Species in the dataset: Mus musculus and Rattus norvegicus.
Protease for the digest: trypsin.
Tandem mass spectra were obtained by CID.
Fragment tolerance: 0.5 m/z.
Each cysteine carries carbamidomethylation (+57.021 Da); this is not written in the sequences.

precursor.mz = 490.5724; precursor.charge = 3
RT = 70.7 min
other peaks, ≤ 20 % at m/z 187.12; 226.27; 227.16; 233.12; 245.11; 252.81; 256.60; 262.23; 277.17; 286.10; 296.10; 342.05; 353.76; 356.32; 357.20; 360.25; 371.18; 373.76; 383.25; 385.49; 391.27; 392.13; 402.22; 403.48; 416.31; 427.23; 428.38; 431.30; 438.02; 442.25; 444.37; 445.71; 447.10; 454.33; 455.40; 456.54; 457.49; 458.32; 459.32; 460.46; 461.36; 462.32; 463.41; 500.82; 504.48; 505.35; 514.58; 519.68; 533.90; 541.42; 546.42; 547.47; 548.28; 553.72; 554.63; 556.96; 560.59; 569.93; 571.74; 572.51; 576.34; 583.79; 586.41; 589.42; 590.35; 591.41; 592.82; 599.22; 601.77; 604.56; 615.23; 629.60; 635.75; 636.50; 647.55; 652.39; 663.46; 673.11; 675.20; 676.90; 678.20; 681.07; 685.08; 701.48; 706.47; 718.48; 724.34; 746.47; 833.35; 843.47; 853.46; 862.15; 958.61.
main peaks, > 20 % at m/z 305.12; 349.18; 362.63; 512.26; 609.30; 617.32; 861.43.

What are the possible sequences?
VWALFEDPYSSR
Confidence: 0.99

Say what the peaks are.
ion	m/z
y3+	349.18
y4+	512.26
y5+	609.30
y5++	305.12
y6+	724.34
y6++	362.63
y7+	853.46
y7++	427.23
y8++	500.82
y10++	592.82
b2+	286.10
b3+	357.20
b5+	617.32
b6+	746.47
b6++	373.76
b7+	861.43
b7++	431.30
b8+	958.61
y2-NH3+	245.11
a4+	442.25

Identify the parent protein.
Voltage-gated potassium channel KCNC3 (Kcnc3, Q63959, Mus musculus), residues 277 to 288; the same sequence is also encoded elsewhere (other genes: 1).

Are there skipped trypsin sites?
No, none.

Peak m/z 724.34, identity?
The peak at m/z 724.34 is y6+: the last 6 residues (DPYSSR), charge 1+.